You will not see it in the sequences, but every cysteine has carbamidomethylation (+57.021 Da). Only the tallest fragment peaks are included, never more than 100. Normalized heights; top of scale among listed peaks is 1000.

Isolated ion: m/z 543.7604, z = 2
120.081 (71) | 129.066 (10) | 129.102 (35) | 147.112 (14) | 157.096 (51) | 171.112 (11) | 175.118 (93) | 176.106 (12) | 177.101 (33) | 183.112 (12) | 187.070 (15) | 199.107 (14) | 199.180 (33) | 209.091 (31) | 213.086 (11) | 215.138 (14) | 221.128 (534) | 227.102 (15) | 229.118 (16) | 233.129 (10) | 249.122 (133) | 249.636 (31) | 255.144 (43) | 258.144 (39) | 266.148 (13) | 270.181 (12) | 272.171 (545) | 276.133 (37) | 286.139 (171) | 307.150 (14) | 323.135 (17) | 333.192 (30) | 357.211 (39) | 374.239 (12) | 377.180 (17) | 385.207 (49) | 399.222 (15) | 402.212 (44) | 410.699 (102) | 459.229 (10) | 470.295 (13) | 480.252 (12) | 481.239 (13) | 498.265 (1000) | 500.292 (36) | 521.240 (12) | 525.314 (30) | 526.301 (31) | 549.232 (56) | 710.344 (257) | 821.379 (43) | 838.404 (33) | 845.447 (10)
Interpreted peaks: 175.118 is y1+ +R; 272.171 is y2+ +P; 498.265 is y4+ +PE; 249.636 is y4++; 307.150 is y5++ +D; 710.344 is y6+ +P; 838.404 is y7+ +Q; 249.122 is b2+ +TF; 377.180 is b3+ +Q; 255.144 is y2-NH3+; 480.252 is y4-H2O+; 481.239 is y4-NH3+; 821.379 is y7-NH3+; 410.699 is y7-H2O++; 221.128 is a2+; 199.107 is int. PE-CO; 209.091 is int. PE-H2O; 213.086 is int. PD; 227.102 is int. PE; 276.133 is int. FQ; 120.081 is immonium F
Ranked matches:
#1 TFQPDPEPR (99%)
Formula: C48H71N13O16 | Bonds covered: 6 of 8 | Protein: 2-oxoisovalerate dehydrogenase subunit beta, mitochondrial (BCKDHB, P21953) | Location: 55-63 | Residues the ladder does not order: T1-F2, P6-E7

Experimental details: Taxonomy: Homo sapiens. For these spectra the fragmentation method was HCD.